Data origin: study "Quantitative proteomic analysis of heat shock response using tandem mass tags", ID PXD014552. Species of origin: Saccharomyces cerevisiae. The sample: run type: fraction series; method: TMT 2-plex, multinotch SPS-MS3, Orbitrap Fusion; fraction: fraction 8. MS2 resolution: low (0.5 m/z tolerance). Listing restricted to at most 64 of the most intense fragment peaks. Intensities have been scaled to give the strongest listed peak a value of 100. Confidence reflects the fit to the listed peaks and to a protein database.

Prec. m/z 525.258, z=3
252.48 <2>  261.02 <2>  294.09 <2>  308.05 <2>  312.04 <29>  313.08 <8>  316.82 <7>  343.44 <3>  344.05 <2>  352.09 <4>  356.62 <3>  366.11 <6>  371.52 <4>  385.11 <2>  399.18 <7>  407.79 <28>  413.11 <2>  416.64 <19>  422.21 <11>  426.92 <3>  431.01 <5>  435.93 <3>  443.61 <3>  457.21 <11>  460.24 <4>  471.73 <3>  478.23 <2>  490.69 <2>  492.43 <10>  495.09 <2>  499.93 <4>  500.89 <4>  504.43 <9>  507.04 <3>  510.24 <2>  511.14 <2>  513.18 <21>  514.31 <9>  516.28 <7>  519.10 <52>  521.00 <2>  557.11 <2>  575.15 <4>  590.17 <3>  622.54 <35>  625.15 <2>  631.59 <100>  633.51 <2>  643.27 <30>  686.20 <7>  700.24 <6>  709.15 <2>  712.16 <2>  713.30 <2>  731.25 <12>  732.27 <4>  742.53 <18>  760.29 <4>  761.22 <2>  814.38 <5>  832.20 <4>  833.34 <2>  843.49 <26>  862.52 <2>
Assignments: 312.04: y2 +HR; 399.18: y3 +S; 643.27: y5 +ED; 742.53: y6 +V; 843.49: y7 +T; 422.21: y7^2; 471.73: y8^2 +V; 504.43: b2 +(tmt)-NC(cam); 731.25: b4 +QV; 416.64: b5^2 +T; 631.59: b9^2; 407.79: b5-H2O^2; 457.21: b6-H2O^2; 519.10: p-H2O^3; 732.27: b4 M+1
Putative IDs:
1) (tmt)-NC(cam)QVTVEDSHR: 99%
Calculated mass: 1572.7517 Da; Matched intensity: 61%; From protein: Transcription initiation factor IIA subunit 2 (TOA2, P32774); Neutral mass: 1572.752 Da; Order not shown by the fragments: N1-C2, E7-D8, H10-R11